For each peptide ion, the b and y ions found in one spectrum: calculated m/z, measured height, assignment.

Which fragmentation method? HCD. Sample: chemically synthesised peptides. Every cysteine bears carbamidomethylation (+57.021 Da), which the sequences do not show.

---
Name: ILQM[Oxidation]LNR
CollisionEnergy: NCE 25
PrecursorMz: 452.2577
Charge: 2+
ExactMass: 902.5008
mzs: [175.119,227.175,289.162,339.174,355.234,395.716,402.246,502.269,549.281,677.340,790.424]
intensities: [4,29,10,30,6,32,11,3,30,100,29]
ion: ["y1","b2","y2","y5++","b3","y6++","y3","b4","y4","y5","y6"]

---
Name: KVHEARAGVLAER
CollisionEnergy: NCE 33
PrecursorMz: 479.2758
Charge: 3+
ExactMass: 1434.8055
mzs: [175.119,228.171,365.230,375.199,471.778,488.283,494.272,536.299,566.833,604.828,631.354,644.373,654.363,715.410]
intensities: [11,3,2,3,25,4,1,28,1,100,1,2,48,2]
ion: ["y1","b2","b3","y3","y9++","y4","b4","y10++","b11++","y11++","b12++","y6","y12++","y7"]

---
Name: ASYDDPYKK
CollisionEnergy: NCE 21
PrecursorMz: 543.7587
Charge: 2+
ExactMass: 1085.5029
mzs: [147.113,159.076,275.208,322.140,437.167,464.724,508.240,535.324,552.194,649.246,650.351,765.378,812.310,928.441,940.405,1015.473]
intensities: [18,24,4,3,16,100,69,72,47,1,25,35,6,38,12,5]
ion: ["y1","b2","y2","b3","b4","y7++","y8++","y4","b5","b6","y5","y6","b7","y7","b8","y8"]

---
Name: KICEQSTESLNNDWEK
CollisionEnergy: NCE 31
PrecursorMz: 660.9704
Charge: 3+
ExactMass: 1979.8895
mzs: [147.113,242.186,276.155,330.163,402.217,459.719,462.235,531.260,532.240,577.262,659.318,691.305,746.350,805.348,847.398,918.432,976.440,1005.464,1063.472,1134.506,1176.557,1235.554]
intensities: [15,5,11,6,8,2,21,11,7,17,20,32,18,100,19,28,16,52,19,20,4,2]
ion: ["y1","b2","y2","b5++","b3","y7++","y3","b4","b9++","y4","b5","y5","b6","y6","b7","y7","b8","y8","b9","y9","b10","y10"]

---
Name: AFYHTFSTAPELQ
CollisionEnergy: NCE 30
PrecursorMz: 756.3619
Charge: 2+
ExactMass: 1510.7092
mzs: [147.076,260.160,486.256,519.235,557.293,562.264,620.283,767.351,854.383,955.431,1026.468,1123.521,1252.563,1365.647]
intensities: [100,80,95,18,10,3,30,26,16,13,61,3,42,9]
ion: ["y1","y2","y4","b4","y5","b10++","b5","b6","b7","b8","b9","b10","b11","b12"]

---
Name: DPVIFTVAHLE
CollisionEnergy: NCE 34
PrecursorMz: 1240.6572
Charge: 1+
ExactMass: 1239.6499
mzs: [148.060,213.087,261.145,312.155,398.203,425.239,469.241,568.309,572.308,669.357,673.356,772.424,816.425,843.461,929.509,980.520,1093.604,1125.630]
intensities: [1,9,4,100,88,68,47,25,39,42,48,19,23,43,11,39,22,35]
ion: ["y1","b2","y2","b3","y3","b4","y4","y5","b5","y6","b6","b7","y7","b8","y8","b9","b10","y10"]

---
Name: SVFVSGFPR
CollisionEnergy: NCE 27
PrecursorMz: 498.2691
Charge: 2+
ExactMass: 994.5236
mzs: [175.119,187.108,272.172,331.685,334.176,405.219,419.240,433.245,476.262,520.277,563.294,662.362,809.430]
intensities: [2,34,4,1,32,6,3,3,20,1,100,39,69]
ion: ["y1","b2","y2","y6++","b3","y7++","y3","b4","y4","b5","y5","y6","y7"]

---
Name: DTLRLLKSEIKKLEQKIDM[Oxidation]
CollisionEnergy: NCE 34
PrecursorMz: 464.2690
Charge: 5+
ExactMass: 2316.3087
mzs: [166.053,217.082,243.637,281.080,330.166,394.164,420.769,421.244,464.285,475.964,486.267,493.269,510.773,522.259,528.806,535.968,574.821,599.351,611.357,631.363,642.058,649.396,650.318,679.753,695.884,712.435,713.443,739.400,779.360,834.506,840.530,892.444]
intensities: [84,100,12,44,12,4,6,46,22,6,40,34,16,12,26,20,40,58,8,22,18,6,16,8,10,30,10,38,14,6,14,14]
ion: ["y1","b2","b4++","y2","b3","y3","b7++","y10+++","b8++","b12+++","b4","y12+++","y8++","y4","b9++","y13+++","y9++","b5","y15+++","y10++","b16+++","b11++","y5","b17+++","y11++","b6","b12++","y12++","y6","b14++","b7","y7"]

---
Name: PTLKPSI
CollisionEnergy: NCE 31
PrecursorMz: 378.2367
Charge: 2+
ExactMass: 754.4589
mzs: [132.102,199.108,219.134,269.173,312.192,312.689,316.187,440.287,444.282,557.366,624.372,658.413]
intensities: [10,14,13,2,4,2,100,9,27,8,3,22]
ion: ["y1","b2","y2","b5++","b3","b6++","y3","b4","y4","y5","b6","y6"]

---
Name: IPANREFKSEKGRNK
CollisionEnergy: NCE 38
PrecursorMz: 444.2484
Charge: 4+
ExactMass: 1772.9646
mzs: [147.113,211.144,237.643,261.156,301.690,366.212,409.728,473.775,474.278,498.271,521.950,522.285,543.294,554.301,602.373,611.831,679.365,681.368,731.416,746.903,782.421,818.448,946.543]
intensities: [4,2,4,5,12,4,34,7,82,10,56,43,5,100,47,2,2,1,22,12,32,44,3]
ion: ["y1","b2","y4++","y2","y5++","y6++","y7++","y8++","y4","y12+++","y13+++","b9++","b14+++","y14+++","y5","y10++","b12++","b6","y6","y12++","y13++","y7","y8"]

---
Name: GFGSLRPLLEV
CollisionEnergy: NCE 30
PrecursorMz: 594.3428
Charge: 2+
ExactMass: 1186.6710
mzs: [118.086,205.097,247.129,262.119,349.151,471.282,535.803,570.350,618.336,726.451,828.473,839.535,926.567,941.557,983.588,1070.599]
intensities: [35,38,16,10,9,22,30,13,48,16,31,20,14,100,95,54]
ion: ["y1","b2","y2","b3","b4","b9++","b10++","y5","b6","y6","b8","y7","y8","b9","y9","b10"]

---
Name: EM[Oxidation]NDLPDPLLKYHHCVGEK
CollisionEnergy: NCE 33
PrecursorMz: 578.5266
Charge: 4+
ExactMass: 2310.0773
mzs: [147.113,276.155,277.085,333.177,365.171,424.217,432.245,433.701,494.262,506.155,515.232,532.605,564.956,579.280,592.276,602.650,619.239,635.822,692.364,729.335,740.890,798.404,831.319,846.930,866.394,903.472,1029.457,1157.552,1270.636]
intensities: [11,1,6,12,12,1,6,4,59,11,7,3,26,21,14,4,12,36,20,18,100,18,2,35,12,3,13,6,3]
ion: ["y1","y2","b2","y3","y6++","y10+++","y4","y7++","y12+++","b4","y8++","y13+++","y14+++","y9++","y5","y15+++","b5","y10++","y11++","y6","y12++","y13++","b7","y14++","y7","y15++","y8","y9","y10"]